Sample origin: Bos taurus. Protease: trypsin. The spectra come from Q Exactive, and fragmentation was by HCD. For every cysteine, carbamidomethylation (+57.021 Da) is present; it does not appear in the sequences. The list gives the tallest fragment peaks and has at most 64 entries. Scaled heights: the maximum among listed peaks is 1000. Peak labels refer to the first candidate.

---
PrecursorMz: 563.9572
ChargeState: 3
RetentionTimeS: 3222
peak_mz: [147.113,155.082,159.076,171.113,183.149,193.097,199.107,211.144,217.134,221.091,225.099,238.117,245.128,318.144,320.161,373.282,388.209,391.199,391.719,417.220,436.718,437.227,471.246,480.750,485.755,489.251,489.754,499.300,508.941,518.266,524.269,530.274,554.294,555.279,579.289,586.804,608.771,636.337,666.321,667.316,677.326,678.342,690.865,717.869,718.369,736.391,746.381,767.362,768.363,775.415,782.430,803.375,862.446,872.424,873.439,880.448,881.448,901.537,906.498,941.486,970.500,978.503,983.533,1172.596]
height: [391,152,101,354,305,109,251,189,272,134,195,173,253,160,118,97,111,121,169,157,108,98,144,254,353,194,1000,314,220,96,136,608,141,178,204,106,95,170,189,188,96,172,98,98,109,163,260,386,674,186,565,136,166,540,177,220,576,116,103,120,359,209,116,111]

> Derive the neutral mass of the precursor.
That works out to 1688.850 Da: (m/z − 1.00728) × 3.

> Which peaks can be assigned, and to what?
ion	m/z
y1	147.113
y3	373.282
y6	736.391
y7++	437.227
y8	970.500
y8++	485.755
y10	1172.596
y10++	586.804
y11++	636.337
y12++	717.869
y13++	746.381
y14+++	530.274
b2	199.107
b5	518.266
b3-H2O	238.117
a2	171.113
int(PGY)	318.144
int(GYV)	320.161
y12++ 13C	718.369

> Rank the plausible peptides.
TPGYVTTPHTM(ox)DLLK
Confidence: secure, 99%